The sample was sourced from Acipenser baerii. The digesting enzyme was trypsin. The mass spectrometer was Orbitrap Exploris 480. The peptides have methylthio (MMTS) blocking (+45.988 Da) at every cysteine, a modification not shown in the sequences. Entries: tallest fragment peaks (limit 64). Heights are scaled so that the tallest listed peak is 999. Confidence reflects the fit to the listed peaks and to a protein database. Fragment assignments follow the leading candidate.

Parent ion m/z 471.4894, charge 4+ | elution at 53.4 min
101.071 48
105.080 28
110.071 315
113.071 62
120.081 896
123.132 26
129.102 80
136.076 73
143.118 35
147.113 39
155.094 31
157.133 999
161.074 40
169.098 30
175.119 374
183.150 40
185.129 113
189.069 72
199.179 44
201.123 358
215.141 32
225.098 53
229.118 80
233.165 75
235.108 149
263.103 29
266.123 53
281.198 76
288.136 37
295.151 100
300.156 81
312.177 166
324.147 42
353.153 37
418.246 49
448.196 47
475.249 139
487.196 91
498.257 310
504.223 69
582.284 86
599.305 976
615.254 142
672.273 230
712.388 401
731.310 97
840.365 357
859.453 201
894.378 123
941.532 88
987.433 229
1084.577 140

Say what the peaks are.
a2 157.13 | y4 599.31 | F immonium 120.08 | y5 712.39 | y1 175.12 | int(ID-28) 201.12 | H immonium 110.07 | y3 498.26 | y6 859.45 | y2 312.18 | int(FS) 235.11 | y9 1084.58 | b2 185.13 | y2-17 295.15 | int(DFSH) 487.20 | y4-17 582.28 | b3 300.16 | int(ID) 229.12 | int(HQ) 266.12 | int(SH) 225.10 | Q immonium 101.07 | int(WH) 324.15 | int(TW) 288.14 | int(PA) 169.10 | int(DF) 263.10

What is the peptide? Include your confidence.
AIDFSHQGPAFITWHR, 99%

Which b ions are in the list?
b2 and b3.